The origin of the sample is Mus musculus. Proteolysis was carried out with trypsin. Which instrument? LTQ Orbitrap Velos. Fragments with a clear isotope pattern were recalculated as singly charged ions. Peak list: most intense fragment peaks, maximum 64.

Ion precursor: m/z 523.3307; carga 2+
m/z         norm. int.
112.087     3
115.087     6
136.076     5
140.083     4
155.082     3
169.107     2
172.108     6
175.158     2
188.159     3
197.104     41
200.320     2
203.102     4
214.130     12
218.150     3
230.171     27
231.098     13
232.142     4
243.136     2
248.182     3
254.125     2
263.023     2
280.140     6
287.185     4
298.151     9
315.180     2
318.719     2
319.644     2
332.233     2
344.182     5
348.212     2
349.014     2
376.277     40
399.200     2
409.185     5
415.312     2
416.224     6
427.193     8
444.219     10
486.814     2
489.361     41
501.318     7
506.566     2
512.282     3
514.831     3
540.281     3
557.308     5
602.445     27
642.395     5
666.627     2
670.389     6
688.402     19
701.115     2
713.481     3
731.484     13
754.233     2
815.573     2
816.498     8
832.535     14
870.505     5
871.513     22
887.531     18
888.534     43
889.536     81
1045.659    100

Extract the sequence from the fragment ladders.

The neutral mass calculated from the precursor m/z 523.3307 and charge 2+ is 1044.647 Da.

y series | from C-terminus | start H2O + H+ (19.018):
y1 376.277: +357.259 = K(+229.16)
y2 489.361: +113.084 = L/I
y3 602.445: +113.084 = L/I
y4 731.484: +129.039 = E
y5 832.535: +101.051 = T
Final y -> MH+: 213.12 = a mass that would fit G + R, or N + V

b ladder, read from the N-terminal end, beginning with a proton (1.007):
b2 214.130: +213.123 = a mass that would fit G + R, or N + V
b3 315.180: +101.050 = T
b4 444.219: +129.039 = E
b5 557.308: +113.089 = L/I
b6 670.389: +113.081 = L/I
Final b -> MH+ less water: 357.25 = K(+229.16)

Partial sequence: (213.123 Da)TELLK(tmt). L stands for leucine or isoleucine, which have the same mass.

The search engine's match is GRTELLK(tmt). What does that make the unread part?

- GR: calculated 213.123, observed 213.123
Calculated mass 1044.649 Da; observed 1044.647 Da.

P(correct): 98%
Assigned peaks:
ion	m/z
immonium R-NH3	112.087
b(2)-NH3+	197.104
b(2)+	214.130
whole tag	230.171
a(3)+	287.185
b(3)-NH3+	298.151
b(3)+	315.180
TEL internal	344.182
y(1)+	376.277
a(4)+	416.224
b(4)-NH3+	427.193
b(4)+	444.219
y(2)+	489.361
b(5)-NH3+	540.281
b(5)+	557.308
y(3)+	602.445
a(6)+	642.395
b(6)+	670.389
y(4)-H2O+	713.481
y(4)+	731.484
y(5)+	832.535
parent+	1045.659